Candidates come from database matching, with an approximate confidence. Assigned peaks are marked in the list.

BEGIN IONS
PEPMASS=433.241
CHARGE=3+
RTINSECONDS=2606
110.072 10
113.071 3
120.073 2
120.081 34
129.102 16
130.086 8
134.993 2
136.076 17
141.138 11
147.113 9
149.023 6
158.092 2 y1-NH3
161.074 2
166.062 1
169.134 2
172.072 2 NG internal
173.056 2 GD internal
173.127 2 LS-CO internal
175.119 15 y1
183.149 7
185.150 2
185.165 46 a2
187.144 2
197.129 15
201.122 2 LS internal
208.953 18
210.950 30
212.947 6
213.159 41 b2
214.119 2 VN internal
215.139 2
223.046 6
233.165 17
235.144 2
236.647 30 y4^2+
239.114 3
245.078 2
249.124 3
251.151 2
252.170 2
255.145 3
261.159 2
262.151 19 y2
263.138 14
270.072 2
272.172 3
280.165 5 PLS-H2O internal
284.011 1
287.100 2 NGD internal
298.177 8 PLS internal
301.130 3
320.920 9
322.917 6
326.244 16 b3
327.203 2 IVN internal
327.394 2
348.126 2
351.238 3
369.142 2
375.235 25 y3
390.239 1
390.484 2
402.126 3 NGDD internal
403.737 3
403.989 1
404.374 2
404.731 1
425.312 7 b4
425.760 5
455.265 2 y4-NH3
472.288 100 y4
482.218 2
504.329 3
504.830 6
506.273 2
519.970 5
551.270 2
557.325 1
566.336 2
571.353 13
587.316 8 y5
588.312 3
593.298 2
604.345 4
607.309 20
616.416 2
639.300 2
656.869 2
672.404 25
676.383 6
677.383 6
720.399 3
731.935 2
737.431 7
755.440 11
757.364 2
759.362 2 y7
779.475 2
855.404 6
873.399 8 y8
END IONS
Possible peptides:
* LVIVNGDDPLSR, probability 99%
Mods: none | Theoretical neutral mass: 1296.7038 Da | Share of listed intensity explained: 44% | Bonds covered: 9 of 11 | Protein's organism: Homo sapiens | Measured neutral mass: 1296.701 Da | Order not fixed by the main ion series: L1-V2, G6-D7

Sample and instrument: The sample was sourced from Homo sapiens. Enzyme: trypsin. Fragmentation: HCD.